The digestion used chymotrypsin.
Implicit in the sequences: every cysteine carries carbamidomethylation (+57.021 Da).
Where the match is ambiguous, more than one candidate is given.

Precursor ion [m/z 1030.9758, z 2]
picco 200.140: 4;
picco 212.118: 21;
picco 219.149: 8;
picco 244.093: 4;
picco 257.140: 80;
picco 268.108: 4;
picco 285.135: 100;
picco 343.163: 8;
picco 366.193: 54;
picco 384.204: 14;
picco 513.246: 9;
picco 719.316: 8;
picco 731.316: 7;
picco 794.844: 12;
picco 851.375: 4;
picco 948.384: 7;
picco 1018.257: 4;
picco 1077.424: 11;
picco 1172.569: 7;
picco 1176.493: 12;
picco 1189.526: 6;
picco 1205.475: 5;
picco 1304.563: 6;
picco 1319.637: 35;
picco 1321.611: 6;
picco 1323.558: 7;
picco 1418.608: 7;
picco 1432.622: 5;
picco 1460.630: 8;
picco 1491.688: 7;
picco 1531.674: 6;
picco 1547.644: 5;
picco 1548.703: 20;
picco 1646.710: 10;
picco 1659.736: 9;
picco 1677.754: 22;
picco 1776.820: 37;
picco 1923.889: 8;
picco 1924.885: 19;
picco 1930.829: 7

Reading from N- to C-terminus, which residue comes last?
Leucine or isoleucine, i.e. L/I.

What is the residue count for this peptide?
It has 18 residues.

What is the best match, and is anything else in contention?
- HFVEGGDFGNREDQINNL | very strong

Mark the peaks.
ion	m/z
b2	285.14
a2	257.14
b3-H2O	366.19
y16	1776.82
y11	1319.64
y15	1677.75
y14	1548.70
b3	384.20
b14^2+	794.84
b4	513.25
y15-H2O	1659.74
y3-NH3	343.16
b13	1460.63
y17	1923.89
y10	1172.57
y13	1491.69
y14-NH3	1531.67
a13	1432.62
int(DQ)	244.09